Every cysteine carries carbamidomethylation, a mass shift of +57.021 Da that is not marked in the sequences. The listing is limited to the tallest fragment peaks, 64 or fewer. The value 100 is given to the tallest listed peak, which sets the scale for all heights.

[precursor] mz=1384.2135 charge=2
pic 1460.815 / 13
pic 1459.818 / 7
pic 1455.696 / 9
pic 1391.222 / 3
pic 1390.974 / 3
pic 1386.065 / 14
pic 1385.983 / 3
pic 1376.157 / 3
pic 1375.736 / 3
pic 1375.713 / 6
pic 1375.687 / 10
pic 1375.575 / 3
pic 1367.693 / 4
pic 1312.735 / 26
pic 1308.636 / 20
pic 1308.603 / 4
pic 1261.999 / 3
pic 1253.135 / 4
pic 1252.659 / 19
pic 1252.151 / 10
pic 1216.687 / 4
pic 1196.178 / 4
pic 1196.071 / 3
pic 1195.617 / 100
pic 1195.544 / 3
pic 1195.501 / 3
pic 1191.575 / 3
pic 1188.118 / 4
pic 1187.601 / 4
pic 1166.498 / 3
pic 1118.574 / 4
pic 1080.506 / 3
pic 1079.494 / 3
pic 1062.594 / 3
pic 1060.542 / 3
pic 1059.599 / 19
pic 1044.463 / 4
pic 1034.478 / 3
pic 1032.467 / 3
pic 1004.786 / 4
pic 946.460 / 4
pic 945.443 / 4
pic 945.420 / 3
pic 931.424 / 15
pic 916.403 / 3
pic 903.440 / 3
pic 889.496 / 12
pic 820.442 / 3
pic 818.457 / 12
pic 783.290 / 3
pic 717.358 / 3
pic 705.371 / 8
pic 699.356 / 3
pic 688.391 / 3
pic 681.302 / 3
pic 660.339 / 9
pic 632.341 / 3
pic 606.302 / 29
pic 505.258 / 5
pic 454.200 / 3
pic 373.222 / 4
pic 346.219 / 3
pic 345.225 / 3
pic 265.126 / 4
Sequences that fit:
#1 TYIPGQGNNSYIFPGVGLAIVTCGIR: 99%
Chemical formula: C125H195N33O36S
Monoisotopic mass: 2766.4163 Da
Precursor error: -1.4 ppm
Backbone bonds with an ion: 17 of 25
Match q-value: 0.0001
Precursor neutral mass: 2766.412 Da
Interpreted peaks: 345.23 (y3), 505.26 (y4), 606.30 (y5), 705.37 (y6), 818.46 (y7), 889.50 (y8), 1059.60 (y10), 1312.74 (y13), 1459.82 (y14), 1118.57 (y21²⁺), 1195.62 (y23²⁺), 1252.15 (y24²⁺), 660.34 (b6), 717.36 (b7), 945.44 (b9), 1032.47 (b10), 1195.54 (b11), 1308.64 (b12), 1455.70 (b13), 699.36 (b7-H2O), 632.34 (a6), 1375.71 (precursor-NH3²⁺), 1252.66 (y24²⁺ 13C)

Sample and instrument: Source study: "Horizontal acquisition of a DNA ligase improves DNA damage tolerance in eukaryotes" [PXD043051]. Species sampled: Adineta vaga. The sample: material: whole animal soluble protein extract. Proteins were digested with trypsin. Acquisition instrument: timsTOF Pro.